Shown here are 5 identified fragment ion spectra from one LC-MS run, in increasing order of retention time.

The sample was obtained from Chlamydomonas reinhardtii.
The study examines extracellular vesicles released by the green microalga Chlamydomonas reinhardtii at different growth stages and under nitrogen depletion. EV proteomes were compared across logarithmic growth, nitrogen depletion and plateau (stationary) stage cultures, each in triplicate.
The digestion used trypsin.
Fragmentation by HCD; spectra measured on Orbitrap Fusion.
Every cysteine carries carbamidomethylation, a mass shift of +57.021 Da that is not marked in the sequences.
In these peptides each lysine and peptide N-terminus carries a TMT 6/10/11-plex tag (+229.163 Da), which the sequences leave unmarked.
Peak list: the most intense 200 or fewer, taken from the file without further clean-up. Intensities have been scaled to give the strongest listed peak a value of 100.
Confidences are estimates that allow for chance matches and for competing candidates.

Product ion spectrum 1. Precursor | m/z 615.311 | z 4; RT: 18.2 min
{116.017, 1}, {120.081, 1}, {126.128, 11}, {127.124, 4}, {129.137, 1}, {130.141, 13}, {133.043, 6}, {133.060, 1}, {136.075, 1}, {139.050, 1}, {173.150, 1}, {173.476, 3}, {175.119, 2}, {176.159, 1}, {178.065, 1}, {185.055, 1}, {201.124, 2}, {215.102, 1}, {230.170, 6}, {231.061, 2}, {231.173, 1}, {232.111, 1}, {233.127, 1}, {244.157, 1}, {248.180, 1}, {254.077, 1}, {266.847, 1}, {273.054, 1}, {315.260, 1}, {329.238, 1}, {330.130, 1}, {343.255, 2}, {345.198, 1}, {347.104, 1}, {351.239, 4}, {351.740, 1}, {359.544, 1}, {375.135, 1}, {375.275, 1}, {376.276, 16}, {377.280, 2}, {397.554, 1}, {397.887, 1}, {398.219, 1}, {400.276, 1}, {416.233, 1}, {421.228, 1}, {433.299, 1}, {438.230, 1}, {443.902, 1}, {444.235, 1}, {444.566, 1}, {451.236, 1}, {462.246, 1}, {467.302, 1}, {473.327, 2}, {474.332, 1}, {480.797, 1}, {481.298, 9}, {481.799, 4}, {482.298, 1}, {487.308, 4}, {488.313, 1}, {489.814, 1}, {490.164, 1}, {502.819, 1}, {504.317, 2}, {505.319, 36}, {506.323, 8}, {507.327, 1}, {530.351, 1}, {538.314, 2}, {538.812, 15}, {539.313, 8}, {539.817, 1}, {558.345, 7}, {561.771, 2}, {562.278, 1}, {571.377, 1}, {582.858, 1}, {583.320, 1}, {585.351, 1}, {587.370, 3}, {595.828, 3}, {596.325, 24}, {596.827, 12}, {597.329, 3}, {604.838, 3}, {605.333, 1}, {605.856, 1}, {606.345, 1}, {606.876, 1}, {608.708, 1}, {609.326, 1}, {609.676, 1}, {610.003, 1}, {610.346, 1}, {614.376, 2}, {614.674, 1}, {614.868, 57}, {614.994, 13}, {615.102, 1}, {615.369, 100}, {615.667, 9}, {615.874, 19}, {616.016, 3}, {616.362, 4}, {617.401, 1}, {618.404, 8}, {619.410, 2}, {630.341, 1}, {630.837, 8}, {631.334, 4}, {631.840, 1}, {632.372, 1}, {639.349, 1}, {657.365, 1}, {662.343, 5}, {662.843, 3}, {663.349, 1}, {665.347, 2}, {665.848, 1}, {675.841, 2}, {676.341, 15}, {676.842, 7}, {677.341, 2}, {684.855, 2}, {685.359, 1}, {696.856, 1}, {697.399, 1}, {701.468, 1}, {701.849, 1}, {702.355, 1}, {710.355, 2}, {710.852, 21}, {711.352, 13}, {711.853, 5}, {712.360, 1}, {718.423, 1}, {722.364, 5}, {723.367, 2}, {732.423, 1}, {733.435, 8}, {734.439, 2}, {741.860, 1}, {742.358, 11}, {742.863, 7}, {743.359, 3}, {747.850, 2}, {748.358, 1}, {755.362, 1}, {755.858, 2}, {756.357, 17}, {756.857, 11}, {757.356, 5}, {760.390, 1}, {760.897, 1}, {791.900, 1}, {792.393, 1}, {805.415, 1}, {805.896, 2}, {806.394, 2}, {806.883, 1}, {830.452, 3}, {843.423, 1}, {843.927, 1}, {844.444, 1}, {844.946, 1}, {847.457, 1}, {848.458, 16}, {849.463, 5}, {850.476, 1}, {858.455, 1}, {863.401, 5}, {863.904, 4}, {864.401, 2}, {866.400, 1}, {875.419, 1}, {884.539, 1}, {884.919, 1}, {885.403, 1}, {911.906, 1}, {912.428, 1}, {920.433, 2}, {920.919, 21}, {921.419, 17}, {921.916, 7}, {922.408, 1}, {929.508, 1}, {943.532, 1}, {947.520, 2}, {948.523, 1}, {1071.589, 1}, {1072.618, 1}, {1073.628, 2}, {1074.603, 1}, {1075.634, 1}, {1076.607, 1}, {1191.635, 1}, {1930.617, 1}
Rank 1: KGGPYDDCCVDDIEK [99%]
Elemental formula: C96[13C]12H171N22[15N]3O35S2; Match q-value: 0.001; Residues whose order the peaks leave open: K1-G3, P4-Y5
Fragment ions: 126.128 reporter ion, 127.124 reporter ion, 129.137 reporter ion, 130.141 reporter ion, 133.043 imm C(cam), 136.075 imm Y, 215.102 int(VD), 230.170 cleaved tag, 231.061 int(DD), 231.173 cleaved tag iso1, 244.157 y2-H2O++, 330.130 int(VDD), 351.239 b3++, 351.740 b3++ iso1, 375.135 int(CVD), 376.276 y1, 377.280 y1 iso1, 481.298 b5++, 481.799 b5++ iso1, 482.298 b5++ iso2, 487.308 y2-H2O, 488.313 y2-H2O iso1, 490.164 int(CVDD), 505.319 y2, 506.323 y2 iso1, 507.327 y2 iso2, 538.812 b6++, 539.313 b6++ iso1, 539.817 b6++ iso2, 596.325 b7++, 596.827 b7++ iso1, 597.329 b7++ iso2, 618.404 y3, 619.410 y3 iso1, 676.341 b8++, 676.842 b8++ iso1, 677.341 b8++ iso2, 701.468 b3, 733.435 y4, 734.439 y4 iso1, 747.850 b9-NH3++, 748.358 b9-NH3++ iso1, 756.357 b9++, 756.857 b9++ iso1, 757.356 b9++ iso2, 805.896 b10++, 806.394 b10++ iso1, 830.452 y5-H2O, 848.458 y5, 849.463 y5 iso1, 863.401 b11++, 863.904 b11++ iso1, 864.401 b11++ iso2, 911.906 b12-H2O++, 920.919 b12++, 921.419 b12++ iso1, 921.916 b12++ iso2, 929.508 y6-H2O, 947.520 y6, 948.523 y6 iso1, 1076.607 b6, 1191.635 b7

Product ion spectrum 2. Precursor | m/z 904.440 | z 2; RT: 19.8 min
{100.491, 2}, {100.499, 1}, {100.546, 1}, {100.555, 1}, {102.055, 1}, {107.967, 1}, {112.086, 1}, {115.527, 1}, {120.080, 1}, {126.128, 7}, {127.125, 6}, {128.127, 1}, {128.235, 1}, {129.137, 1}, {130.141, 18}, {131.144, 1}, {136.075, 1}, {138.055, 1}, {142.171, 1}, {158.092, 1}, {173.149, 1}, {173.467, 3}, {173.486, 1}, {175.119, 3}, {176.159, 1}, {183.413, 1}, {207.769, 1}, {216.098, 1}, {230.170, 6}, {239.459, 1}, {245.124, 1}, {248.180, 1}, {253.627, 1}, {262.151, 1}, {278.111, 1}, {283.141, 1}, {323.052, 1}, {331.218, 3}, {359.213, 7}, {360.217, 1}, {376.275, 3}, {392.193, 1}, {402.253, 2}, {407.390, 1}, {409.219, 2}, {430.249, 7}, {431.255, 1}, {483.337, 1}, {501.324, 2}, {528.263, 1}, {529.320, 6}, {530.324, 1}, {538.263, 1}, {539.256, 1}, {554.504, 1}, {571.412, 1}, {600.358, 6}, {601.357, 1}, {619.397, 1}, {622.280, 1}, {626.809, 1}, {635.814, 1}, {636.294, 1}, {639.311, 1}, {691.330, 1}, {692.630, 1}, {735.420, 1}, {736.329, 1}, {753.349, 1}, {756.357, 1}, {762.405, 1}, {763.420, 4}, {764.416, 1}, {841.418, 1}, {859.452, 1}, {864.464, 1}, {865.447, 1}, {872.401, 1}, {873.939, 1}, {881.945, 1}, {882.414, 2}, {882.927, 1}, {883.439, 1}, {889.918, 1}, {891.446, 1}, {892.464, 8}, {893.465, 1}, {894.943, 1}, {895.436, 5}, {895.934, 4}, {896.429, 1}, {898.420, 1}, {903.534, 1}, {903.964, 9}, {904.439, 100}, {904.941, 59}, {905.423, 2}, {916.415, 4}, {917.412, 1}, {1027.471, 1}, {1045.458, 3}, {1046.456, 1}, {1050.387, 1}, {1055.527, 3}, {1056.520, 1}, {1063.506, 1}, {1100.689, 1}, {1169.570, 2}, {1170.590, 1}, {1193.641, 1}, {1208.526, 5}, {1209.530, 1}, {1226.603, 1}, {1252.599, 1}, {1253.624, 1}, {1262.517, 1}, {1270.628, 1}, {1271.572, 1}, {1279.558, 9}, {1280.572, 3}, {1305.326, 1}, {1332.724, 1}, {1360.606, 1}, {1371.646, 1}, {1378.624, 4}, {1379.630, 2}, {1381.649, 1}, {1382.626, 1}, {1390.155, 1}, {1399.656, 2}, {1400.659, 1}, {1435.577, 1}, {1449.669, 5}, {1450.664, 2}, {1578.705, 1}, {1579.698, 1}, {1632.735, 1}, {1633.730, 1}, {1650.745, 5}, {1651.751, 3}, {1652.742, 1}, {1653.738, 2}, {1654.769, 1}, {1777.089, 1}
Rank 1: EAVAYEYNTEFSR [99%]
Elemental formula: C78[13C]4H119N18[15N]O27; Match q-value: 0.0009; Residues whose order the peaks leave open: none
Fragment ions: 102.055 imm E, 112.086 imm R-NH3, 120.080 imm F, 126.128 reporter ion, 127.125 reporter ion, 128.127 reporter ion, 129.137 reporter ion, 130.141 reporter ion, 131.144 reporter ion, 136.075 imm Y, 158.092 y1-NH3, 175.119 y1, 216.098 int(NT), 230.170 cleaved tag, 245.124 y2-NH3, 262.151 y2, 278.111 int(YN), 331.218 a1, 359.213 b1, 360.217 b1 iso1, 392.193 y3-NH3, 402.253 a2, 409.219 y3, 430.249 b2, 431.255 b2 iso1, 501.324 a3, 529.320 b3, 530.324 b3 iso1, 538.263 y4, 600.358 b4, 601.357 b4 iso1, 622.280 y5-NH3, 639.311 y5, 735.420 a5, 736.329 y6-NH3, 753.349 y6, 763.420 b5, 864.464 a6, 892.464 b6, 893.465 b6 iso1, 895.436 parent-H2O++, 895.934 parent-H2O++ iso1, 896.429 parent-H2O++ iso2, 904.439 parent++, 904.941 parent++ iso1, 916.415 y7, 917.412 y7 iso1, 1045.458 y8, 1046.456 y8 iso1, 1055.527 b7, 1169.570 b8, 1208.526 y9, 1209.530 y9 iso1, 1252.599 b9-H2O, 1270.628 b9, 1279.558 y10, 1280.572 y10 iso1, 1360.606 y11-H2O, 1378.624 y11, 1379.630 y11 iso1, 1381.649 b10-H2O, 1382.626 b10-NH3, 1399.656 b10, 1400.659 b10 iso1, 1449.669 y12, 1450.664 y12 iso1

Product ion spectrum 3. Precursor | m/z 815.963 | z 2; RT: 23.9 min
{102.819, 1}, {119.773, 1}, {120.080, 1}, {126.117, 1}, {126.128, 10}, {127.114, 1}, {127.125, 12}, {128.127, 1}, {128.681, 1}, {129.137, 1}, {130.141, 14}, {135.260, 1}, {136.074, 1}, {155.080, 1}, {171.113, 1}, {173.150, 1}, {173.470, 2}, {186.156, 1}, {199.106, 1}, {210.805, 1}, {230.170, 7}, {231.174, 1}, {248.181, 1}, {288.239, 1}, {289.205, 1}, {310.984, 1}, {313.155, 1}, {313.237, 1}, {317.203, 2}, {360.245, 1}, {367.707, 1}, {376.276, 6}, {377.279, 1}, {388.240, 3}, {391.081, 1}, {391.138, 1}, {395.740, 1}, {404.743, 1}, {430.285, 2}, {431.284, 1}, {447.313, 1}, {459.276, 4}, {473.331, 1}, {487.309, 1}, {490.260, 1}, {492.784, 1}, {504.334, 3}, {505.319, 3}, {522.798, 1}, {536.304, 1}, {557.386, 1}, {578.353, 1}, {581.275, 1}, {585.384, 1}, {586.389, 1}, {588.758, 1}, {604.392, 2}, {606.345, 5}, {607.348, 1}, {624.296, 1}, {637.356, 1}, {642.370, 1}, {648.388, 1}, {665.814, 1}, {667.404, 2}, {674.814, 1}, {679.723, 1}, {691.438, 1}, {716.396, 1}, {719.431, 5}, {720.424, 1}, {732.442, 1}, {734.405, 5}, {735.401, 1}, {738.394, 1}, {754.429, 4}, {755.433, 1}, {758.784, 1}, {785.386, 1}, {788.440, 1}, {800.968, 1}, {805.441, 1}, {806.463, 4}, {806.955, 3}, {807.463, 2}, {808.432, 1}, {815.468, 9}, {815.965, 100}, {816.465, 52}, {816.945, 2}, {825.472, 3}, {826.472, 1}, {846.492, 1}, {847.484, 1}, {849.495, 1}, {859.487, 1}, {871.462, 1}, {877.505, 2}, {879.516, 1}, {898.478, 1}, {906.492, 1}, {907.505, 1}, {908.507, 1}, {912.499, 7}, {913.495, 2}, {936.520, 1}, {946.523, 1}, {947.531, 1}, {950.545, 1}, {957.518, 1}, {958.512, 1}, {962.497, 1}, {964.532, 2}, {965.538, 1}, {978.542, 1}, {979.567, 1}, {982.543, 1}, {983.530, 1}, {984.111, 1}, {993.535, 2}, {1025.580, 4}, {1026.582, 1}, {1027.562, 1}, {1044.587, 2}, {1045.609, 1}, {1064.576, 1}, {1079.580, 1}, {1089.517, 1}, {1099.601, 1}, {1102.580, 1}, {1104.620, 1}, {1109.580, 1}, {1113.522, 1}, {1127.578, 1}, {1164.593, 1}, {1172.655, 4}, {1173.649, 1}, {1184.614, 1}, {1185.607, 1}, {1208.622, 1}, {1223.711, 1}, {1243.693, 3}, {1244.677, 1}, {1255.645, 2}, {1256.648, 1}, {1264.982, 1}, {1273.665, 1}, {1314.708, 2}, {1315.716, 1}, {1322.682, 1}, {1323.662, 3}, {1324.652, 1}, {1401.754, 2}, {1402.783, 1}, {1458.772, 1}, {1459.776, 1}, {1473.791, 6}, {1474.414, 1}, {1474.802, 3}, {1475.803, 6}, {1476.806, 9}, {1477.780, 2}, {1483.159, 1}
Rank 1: GTFIGTSGSFAK [90%]
Elemental formula: C69[13C]8H121N15[15N]2O21; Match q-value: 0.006; Residues whose order the peaks leave open: G1-T2, F3-I4, G5-T6, S7-F10
Fragment ions: 120.080 imm F, 126.117 reporter ion, 126.128 reporter ion, 127.125 reporter ion, 128.127 reporter ion, 129.137 reporter ion, 130.141 reporter ion, 230.170 cleaved tag, 231.174 cleaved tag iso1, 360.245 a2, 376.276 y1, 377.279 y1 iso1, 388.240 b2, 430.285 y2-NH3, 447.313 y2, 648.388 b4, 720.424 y5-H2O, 788.440 b6-H2O, 806.463 b6, 807.463 b6 iso1, 808.432 y6-NH3, 815.965 parent++, 816.465 parent++ iso1, 825.472 y6, 826.472 y6 iso1, 983.530 y8, 1079.580 y9-NH3, 1184.614 b10, 1185.607 b10 iso1, 1243.693 y10, 1255.645 b11, 1256.648 b11 iso1

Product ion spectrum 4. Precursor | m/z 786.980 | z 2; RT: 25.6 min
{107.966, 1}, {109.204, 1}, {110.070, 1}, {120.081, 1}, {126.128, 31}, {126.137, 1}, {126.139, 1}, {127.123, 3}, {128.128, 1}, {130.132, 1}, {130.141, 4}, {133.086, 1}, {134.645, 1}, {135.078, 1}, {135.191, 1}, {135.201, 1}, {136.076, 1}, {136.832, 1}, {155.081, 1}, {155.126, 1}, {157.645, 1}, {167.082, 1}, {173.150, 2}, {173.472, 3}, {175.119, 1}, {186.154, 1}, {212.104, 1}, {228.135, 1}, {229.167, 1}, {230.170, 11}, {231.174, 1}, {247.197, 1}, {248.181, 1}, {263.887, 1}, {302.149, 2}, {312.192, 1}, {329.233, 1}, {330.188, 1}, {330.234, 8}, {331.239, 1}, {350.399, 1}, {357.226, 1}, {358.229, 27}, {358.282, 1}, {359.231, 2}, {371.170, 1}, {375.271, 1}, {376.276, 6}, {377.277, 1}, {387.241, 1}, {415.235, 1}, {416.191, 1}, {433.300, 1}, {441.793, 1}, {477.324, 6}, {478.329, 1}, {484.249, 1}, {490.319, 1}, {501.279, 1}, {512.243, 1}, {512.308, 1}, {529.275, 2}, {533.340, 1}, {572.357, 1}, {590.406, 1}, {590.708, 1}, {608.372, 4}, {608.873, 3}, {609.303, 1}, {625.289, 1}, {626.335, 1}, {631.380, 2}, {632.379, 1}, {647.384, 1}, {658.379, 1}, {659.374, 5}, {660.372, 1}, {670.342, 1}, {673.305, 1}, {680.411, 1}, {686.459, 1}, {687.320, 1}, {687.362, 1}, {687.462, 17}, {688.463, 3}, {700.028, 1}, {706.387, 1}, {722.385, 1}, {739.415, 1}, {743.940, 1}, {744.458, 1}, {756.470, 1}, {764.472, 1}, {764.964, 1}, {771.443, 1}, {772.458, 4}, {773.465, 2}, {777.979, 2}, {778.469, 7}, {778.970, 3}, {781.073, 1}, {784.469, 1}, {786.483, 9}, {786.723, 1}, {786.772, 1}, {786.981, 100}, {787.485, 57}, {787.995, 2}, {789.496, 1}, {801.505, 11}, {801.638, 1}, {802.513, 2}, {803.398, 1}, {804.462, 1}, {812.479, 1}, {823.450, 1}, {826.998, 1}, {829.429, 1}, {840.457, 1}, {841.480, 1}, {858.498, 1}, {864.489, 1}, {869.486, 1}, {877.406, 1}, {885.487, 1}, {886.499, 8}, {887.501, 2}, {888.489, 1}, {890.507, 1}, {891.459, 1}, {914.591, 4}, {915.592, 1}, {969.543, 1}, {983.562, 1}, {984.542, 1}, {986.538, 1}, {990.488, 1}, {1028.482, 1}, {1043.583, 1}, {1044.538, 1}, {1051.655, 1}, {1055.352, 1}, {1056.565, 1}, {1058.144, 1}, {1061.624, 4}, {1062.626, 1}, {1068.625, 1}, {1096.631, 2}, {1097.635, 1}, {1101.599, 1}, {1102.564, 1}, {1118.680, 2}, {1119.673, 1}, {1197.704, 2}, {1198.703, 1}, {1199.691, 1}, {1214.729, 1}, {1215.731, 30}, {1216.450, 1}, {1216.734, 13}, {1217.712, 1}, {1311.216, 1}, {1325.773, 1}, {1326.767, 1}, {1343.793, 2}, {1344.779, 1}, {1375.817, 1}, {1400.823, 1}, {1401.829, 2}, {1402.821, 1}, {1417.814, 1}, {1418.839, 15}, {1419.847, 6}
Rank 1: QPGFINPITK [99%]
Elemental formula: C68[13C]8H123N15[15N]2O18; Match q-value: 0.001; Residues whose order the peaks leave open: none
Fragment ions: 120.081 imm F, 126.128 reporter ion, 127.123 reporter ion, 128.128 reporter ion, 130.132 reporter ion, 130.141 reporter ion, 155.081 int(PG), 212.104 int(NP), 228.135 int(IN), 230.170 cleaved tag, 231.174 cleaved tag iso1, 302.149 int(PGF), 312.192 int(PIT), 330.234 a1, 331.239 a1 iso1, 358.229 b1, 359.231 b1 iso1, 376.276 y1, 377.277 y1 iso1, 415.235 int(PGFI), 477.324 y2, 478.329 y2 iso1, 512.308 b3, 529.275 int(PGFIN), 590.406 y3, 608.372 y9++, 608.873 y9++ iso1, 626.335 int(PGFINP), 631.380 a4, 632.379 a4 iso1, 659.374 b4, 660.372 b4 iso1, 687.462 y4, 688.463 y4 iso1, 744.458 a5, 772.458 b5, 773.465 b5 iso1, 777.979 parent-H2O++, 778.469 parent-NH3++, 778.970 parent-NH3++ iso1, 784.469 y5-NH3, 786.981 parent++, 787.485 parent++ iso1, 801.505 y5, 802.513 y5 iso1, 886.499 b6, 887.501 b6 iso1, 914.591 y6, 915.592 y6 iso1, 983.562 b7, 1096.631 b8, 1097.635 b8 iso1, 1118.680 y8, 1119.673 y8 iso1, 1215.731 y9, 1216.734 y9 iso1

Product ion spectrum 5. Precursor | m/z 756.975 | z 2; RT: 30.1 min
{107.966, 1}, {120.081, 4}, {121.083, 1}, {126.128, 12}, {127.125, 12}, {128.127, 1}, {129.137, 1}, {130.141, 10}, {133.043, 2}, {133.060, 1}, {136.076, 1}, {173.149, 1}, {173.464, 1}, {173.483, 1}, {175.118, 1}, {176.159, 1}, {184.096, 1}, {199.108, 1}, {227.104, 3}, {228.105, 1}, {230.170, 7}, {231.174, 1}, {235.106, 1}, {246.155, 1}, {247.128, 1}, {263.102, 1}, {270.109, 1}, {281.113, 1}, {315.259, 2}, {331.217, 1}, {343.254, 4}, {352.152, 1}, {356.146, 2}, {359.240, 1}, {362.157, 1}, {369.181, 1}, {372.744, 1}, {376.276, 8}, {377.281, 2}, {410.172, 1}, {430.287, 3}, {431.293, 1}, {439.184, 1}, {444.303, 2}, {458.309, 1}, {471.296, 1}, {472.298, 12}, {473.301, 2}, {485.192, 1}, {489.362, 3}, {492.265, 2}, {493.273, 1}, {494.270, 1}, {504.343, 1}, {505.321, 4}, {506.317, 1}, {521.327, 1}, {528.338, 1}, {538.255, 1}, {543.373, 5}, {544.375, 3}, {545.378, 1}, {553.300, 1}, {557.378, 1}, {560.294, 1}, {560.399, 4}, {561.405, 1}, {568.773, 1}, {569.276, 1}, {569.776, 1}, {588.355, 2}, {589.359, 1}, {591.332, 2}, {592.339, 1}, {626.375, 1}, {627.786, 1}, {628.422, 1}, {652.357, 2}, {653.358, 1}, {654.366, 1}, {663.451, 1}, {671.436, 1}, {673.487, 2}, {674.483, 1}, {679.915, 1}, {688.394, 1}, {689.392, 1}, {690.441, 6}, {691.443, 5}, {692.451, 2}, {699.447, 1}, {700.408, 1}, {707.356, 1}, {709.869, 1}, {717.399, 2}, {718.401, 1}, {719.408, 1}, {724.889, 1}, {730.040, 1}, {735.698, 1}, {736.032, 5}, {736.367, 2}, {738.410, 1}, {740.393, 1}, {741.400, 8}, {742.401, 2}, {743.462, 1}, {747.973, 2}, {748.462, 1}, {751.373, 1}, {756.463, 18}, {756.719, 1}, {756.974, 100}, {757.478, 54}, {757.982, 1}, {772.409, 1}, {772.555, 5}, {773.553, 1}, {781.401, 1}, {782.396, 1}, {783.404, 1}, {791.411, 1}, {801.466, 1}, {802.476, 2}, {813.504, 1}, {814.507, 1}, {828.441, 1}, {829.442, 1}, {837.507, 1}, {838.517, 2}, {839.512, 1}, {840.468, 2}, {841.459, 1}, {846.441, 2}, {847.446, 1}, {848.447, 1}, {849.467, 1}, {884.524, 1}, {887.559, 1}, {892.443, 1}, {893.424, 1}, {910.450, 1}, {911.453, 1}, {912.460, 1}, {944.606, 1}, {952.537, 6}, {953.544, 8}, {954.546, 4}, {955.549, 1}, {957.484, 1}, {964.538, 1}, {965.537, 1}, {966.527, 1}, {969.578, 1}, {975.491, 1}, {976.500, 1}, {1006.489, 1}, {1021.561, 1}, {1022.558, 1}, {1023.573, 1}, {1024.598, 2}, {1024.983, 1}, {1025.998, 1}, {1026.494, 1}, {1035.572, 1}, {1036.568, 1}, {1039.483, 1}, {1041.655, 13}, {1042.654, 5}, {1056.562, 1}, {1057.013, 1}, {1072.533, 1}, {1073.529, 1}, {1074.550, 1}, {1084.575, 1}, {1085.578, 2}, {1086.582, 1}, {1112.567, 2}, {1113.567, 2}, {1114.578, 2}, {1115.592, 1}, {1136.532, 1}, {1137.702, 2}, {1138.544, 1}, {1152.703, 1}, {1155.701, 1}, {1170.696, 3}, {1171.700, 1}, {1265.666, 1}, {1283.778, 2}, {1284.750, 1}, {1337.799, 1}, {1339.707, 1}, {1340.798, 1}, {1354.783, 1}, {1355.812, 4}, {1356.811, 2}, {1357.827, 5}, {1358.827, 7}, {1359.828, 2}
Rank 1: LEPGDVIALK [99%]
Elemental formula: C64[13C]8H123N13[15N]2O19; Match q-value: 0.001; Residues whose order the peaks leave open: none
Fragment ions: 126.128 reporter ion, 127.125 reporter ion, 128.127 reporter ion, 129.137 reporter ion, 130.141 reporter ion, 199.108 int(EP-CO), 227.104 int(EP), 228.105 int(EP) iso1, 230.170 cleaved tag, 231.174 cleaved tag iso1, 270.109 int(PGD), 315.259 a1, 343.254 b1, 376.276 y1, 377.281 y1 iso1, 444.303 a2, 472.298 b2, 473.301 b2 iso1, 489.362 y2, 521.327 y8++, 543.373 y3-NH3, 544.375 y3-NH3 iso1, 545.378 y3-NH3 iso2, 553.300 int(PGDVIA), 560.399 y3, 561.405 y3 iso1, 626.375 b4, 673.487 y4, 741.400 b5, 742.401 b5 iso1, 747.973 parent-H2O++, 748.462 parent-NH3++, 756.974 parent++, 757.478 parent++ iso1, 757.982 parent++ iso2, 772.555 y5, 773.553 y5 iso1, 840.468 b6, 944.606 y7, 953.544 b7, 954.546 b7 iso1, 955.549 b7 iso2, 1024.598 b8, 1041.655 y8, 1042.654 y8 iso1, 1152.703 y9-H2O, 1170.696 y9, 1171.700 y9 iso1